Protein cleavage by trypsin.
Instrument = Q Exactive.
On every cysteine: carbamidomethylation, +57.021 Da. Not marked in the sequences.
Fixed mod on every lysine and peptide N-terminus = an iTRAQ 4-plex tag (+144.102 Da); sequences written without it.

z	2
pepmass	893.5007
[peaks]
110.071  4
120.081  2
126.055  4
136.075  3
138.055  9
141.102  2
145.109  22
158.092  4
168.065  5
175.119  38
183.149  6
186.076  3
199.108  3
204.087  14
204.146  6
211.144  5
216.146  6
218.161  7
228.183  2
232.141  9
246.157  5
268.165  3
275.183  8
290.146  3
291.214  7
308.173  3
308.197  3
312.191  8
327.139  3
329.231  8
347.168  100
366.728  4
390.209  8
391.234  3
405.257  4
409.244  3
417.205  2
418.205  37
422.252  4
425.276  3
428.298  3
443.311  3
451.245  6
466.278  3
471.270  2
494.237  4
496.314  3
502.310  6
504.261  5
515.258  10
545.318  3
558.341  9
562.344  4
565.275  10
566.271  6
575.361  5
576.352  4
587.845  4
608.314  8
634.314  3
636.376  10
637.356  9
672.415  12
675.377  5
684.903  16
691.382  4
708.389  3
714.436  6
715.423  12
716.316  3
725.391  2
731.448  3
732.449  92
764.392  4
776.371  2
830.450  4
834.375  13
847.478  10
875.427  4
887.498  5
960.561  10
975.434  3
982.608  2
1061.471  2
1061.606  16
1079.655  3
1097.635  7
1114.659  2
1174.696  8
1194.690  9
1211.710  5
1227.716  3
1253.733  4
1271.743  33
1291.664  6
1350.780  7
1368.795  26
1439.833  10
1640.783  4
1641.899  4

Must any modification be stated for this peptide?
Negative.

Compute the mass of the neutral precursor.
First m/z − 1.00728, then × 2: 1784.987 Da.

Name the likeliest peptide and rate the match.
SDAPPLTLDGIKDR
Confidence: confident

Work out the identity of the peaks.
mz,ion
175.119,y1
290.146,y2
562.344,y3
732.449,y5
847.478,y6
960.561,y7
1061.606,y8
1174.696,y9
587.845,y9++
1271.743,y10
636.376,y10++
1368.795,y11
684.903,y11++
1439.833,y12
232.141,b1
347.168,b2
418.205,b3
515.258,b4
725.391,b6
158.092,y1-NH3
545.318,y3-NH3
714.436,y5-H2O
715.423,y5-NH3
830.450,y6-NH3
1253.733,y10-H2O
1350.780,y11-H2O
204.146,a1
390.209,a3
183.149,internal PL-CO
211.144,internal PL
308.197,internal PPL
312.191,internal PLT
409.244,internal PPLT
425.276,internal PLTL
443.311,internal GIK
637.356,internal PPLTLD
145.109,tag ion

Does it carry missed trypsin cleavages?
Total missed: 1 (after K12).

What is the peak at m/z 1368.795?
The peak at m/z 1368.795 comes from y11, that is, the last 11 residues (PPLTLDGIKDR), charge 1+.

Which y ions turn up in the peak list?
y1, y2, y3, y5, y6, y7, y8, y9, y10, y11 and y12.

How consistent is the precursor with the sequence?
The theoretical m/z is 893.5011, which gives an error of -0.4 ppm.